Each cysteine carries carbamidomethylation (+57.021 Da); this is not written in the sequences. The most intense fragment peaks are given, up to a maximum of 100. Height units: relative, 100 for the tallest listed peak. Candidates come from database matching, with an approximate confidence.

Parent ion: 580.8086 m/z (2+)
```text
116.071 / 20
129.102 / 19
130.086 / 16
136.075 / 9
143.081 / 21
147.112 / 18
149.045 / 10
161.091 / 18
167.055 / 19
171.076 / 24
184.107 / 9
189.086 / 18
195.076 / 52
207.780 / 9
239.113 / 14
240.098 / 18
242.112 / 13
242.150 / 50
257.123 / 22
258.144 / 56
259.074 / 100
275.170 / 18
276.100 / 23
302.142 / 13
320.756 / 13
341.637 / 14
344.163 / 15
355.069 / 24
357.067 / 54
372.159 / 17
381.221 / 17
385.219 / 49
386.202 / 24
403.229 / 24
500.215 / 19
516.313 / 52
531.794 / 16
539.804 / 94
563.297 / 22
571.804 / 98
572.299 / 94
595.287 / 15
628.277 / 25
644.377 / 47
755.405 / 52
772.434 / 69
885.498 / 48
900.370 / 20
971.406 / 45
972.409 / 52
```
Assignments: y1 +K at 147.112 | y2 +Q at 275.170 | y3 +Q at 403.229 | y4 +I at 516.313 | y5 +Q at 644.377 | y6 +Q at 772.434 | b2 +QM(+15.99) at 276.100 | y1-H2O at 129.102 | y1-NH3 at 130.086 | y2-NH3 at 258.144 | y3-H2O at 385.219 | y3-NH3 at 386.202 | y6-NH3 at 755.405 | b2-NH3 at 259.074 | b3-NH3 at 372.159 | b4-NH3 at 500.215 | b5-NH3 at 628.277 | p-H2O++ at 571.804 | p-NH3++ at 572.299 | IQ internal at 242.150 | QQ internal at 257.123
Best match: QM(+15.99)IQQIQQK (0.99)
Mods: oxidation on M2
Chemical formula: C48H85N15O16S
Theoretical neutral mass: 1159.6019 Da
Precursor error: +0.6 ppm
Intensity explained: 55%
Bonds covered: 7 of 8
Source protein: Protein AF-17 (MLLT6, P55198)
Residues: 969-977
Species: Homo sapiens
Precursor neutral mass: 1159.603 Da

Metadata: The sample comes from Homo sapiens. Fragmentation used: HCD.